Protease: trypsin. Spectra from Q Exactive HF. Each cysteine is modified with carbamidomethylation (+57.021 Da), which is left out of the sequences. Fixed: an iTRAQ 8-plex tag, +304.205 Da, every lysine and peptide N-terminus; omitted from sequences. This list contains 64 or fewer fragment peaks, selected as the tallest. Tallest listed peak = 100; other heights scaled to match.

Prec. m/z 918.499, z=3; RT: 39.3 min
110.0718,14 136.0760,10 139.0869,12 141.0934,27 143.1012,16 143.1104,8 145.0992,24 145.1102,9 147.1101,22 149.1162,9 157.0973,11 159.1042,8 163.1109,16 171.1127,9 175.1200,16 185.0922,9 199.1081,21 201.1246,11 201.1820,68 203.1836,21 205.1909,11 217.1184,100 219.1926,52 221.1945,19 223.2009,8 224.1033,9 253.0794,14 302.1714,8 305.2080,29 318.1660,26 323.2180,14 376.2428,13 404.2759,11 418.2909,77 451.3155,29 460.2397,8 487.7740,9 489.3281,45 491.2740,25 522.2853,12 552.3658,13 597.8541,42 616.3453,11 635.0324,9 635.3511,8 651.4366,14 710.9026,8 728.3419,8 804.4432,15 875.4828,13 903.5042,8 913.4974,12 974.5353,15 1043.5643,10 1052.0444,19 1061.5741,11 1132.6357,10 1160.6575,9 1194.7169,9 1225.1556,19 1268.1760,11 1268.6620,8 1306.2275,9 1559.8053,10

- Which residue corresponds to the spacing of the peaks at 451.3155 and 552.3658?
  A residue mass of 101.0477, that of threonine (T), matches the observed gap of 101.0503.

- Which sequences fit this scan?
  ADKRDPEWAFYDVTK (confidence 99%)

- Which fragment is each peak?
  451.3155  y1
552.3658  y2
651.4366  y3
1559.8053  y10
376.2428  b1
491.2740  b2
1194.7169  b5
597.8541  b5^2
710.9026  b7^2
1052.0444  b12^2
136.0760  Imm-Y

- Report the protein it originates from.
  BOS complex subunit NCLN (C7M84_007747, A0A423UAK7), residues 357 to 371.

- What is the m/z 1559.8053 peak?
  m/z: 1559.8053 | Ion: y10 | Description: the last 10 residues (PEWAFYDVTK), charge 1+